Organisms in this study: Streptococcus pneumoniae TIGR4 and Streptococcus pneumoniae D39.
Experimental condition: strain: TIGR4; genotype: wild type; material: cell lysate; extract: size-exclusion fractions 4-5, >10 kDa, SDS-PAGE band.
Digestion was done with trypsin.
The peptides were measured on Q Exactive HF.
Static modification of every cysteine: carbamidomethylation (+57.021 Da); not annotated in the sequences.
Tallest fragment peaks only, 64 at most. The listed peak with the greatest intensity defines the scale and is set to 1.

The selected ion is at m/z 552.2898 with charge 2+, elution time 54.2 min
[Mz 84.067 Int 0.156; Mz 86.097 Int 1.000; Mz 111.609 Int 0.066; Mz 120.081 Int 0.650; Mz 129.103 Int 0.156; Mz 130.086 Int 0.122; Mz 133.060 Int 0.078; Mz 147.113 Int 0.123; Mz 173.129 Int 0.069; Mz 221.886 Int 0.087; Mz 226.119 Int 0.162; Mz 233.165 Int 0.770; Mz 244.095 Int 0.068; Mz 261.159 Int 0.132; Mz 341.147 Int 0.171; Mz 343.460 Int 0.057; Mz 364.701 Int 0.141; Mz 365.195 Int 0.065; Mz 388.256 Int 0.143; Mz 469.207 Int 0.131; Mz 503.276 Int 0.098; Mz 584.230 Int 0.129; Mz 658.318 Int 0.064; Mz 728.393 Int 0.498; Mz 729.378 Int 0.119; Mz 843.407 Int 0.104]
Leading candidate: LFDPQDGAIK
Posterior probability: 0.99
Modified residues: none; Formula: C50H78N12O16; Precursor error: -0.7 ppm; Share of listed intensity explained: 80%; Bond coverage: 5 of 9; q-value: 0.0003; Protein's organism: Streptococcus pneumoniae; Neutral mass: 1102.565 Da; Residues the ladder does not order: L1-F2, P4-Q5, G7-I9
What each peak is: 86.10 imm L/I | 120.08 imm F | 129.10 y1-H2O | 130.09 y1-NH3 | 147.11 y1 | 226.12 PQ internal | 233.17 a2 | 261.16 b2 | 341.15 DPQ internal | 364.70 y7^2 | 388.26 y4 | 503.28 y5 | 728.39 y7 | 843.41 y8